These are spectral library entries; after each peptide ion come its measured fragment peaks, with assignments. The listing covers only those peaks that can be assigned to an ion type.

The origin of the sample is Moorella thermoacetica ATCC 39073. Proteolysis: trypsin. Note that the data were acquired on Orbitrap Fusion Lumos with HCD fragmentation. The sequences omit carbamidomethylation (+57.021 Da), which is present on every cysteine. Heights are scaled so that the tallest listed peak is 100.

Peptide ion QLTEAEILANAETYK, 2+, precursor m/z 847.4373
129.103;18 "y1-H2O"
147.113;19 "y1"
201.087;18 "int EA"
213.087;20 "int TE-H2O"
214.155;100 "a2"
224.140;29 "b2-H2O"
225.123;27 "b2-NH3"
231.097;33 "int TE"
242.150;46 "b2"
302.135;35 "int TEA"
310.176;30 "y2"
325.187;23 "b3-H2O"
326.170;44 "b3-NH3"
343.198;19 "b3"
411.225;49 "y3"
431.177;22 "int TEAE"
454.230;26 "b4-H2O"
455.216;29 "b4-NH3"
526.252;38 "b5-NH3"
540.266;26 "y4"
611.305;33 "y5"
654.309;29 "b6-H2O"
655.296;23 "b6-NH3"
725.347;53 "y6"
767.394;23 "b7-H2O"
796.384;92 "y7"
838.436;16 "precursor-H2O^2"
838.934;25 "precursor-H2O^2 isotope"
909.469;89 "y8"
1022.552;58 "y9"
1151.596;45 "y10"
1222.632;40 "y11"
1351.679;19 "y12"
1452.732;50 "y13"
Match probability: 99%

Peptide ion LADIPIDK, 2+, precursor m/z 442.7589
129.103;5 "y1-H2O"
157.134;34 "a2"
185.129;17 "b2"
262.140;29 "y2"
300.156;19 "b3"
326.172;27 "int DIP"
375.225;5 "y3"
454.268;6 "y4-H2O"
472.277;100 "y4"
585.362;24 "y5"
700.389;28 "y6"
771.425;35 "y7"
Match probability: 99%

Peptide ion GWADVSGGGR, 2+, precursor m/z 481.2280
159.091;12 "imm W"
175.119;27 "y1"
216.114;42 "a2"
244.108;52 "b2"
315.143;6 "b3"
346.184;12 "y4"
433.216;44 "y5"
515.258;8 "y6-NH3"
532.284;45 "y6"
647.311;54 "y7"
718.348;100 "y8"
Match probability: 99%